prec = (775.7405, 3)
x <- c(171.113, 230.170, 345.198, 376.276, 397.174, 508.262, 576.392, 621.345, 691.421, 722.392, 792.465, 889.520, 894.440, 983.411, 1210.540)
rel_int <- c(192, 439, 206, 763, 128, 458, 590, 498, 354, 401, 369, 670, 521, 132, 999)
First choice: [TMT6plex]-DYLTGDNSDIIPTDTVK[TMT6plex], 99%
Modifications: a TMT 6/10/11-plex tag on the N-terminus and a TMT 6/10/11-plex tag on K17; Share of listed intensity explained: 93%; Cleavages seen: 11 of 16
Marked peaks:
230.170 cleaved tag
345.198 b1
376.276 y1
508.262 b2
576.392 y3
621.345 b3
691.421 y4
722.392 b4
792.465 y5
889.520 y6
894.440 b6
1210.540 b9

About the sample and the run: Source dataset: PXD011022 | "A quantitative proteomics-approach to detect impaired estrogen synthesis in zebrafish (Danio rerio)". The sample derives from Danio rerio. Conditions of this sample: material: liver; time: 21 days exposure. The digesting enzyme was trypsin. The spectra were recorded on Q Exactive.